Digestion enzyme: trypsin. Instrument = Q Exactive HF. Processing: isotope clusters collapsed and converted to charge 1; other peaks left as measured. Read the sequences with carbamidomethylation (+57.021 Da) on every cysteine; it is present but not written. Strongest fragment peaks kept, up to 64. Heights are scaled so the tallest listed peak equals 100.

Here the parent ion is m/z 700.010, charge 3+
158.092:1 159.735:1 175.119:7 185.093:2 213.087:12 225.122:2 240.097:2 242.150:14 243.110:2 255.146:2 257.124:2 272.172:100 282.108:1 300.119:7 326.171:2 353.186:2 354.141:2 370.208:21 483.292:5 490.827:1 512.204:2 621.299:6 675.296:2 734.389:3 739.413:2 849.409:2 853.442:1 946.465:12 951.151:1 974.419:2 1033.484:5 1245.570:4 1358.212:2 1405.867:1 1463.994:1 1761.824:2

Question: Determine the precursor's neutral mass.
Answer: Take the m/z, subtract 1.00728, multiply what remains by 3, and you get 2097.008 Da.

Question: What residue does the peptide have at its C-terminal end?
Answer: The residue is arginine (R).

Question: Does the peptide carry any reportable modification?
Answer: No.

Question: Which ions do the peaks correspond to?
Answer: y_1 +R (175.119), y_2 +P (272.172), y_5 +FSD (621.299), y_6 +L (734.389), y_7 +D (849.409), y_8 +P (946.465), y_9 +S (1033.484), y_11 +PD (1245.570), b_2 +LQ (242.150), b_3 +Q (370.208), b_4 +I (483.292), b_6 +QQ (739.413), b_7 +N (853.442), y_1-NH3 (158.092), y_2-NH3 (255.146), b_2-NH3 (225.122), b_3-NH3 (353.186), int. SP (185.093), int. PD (213.087), int. QN (243.110), int. QQ (257.124), int. PDS-H2O (282.108), int. PDS (300.119), int. PDL (326.171), int. PDLFSD (675.296)

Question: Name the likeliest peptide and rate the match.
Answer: LQQIQQNPDSPDLFSDPR
Certainty: almost certain, 99%

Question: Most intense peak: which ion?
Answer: The ion y_2 gives the peak at m/z 272.172; it corresponds to the last 2 residues (PR), charge 1+.

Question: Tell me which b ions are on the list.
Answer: b2, b3, b4, b6 and b7.

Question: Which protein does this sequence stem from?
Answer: STI1 domain-containing protein (BJF96_g9530, A0A2J8DBF0), residues 166 to 183.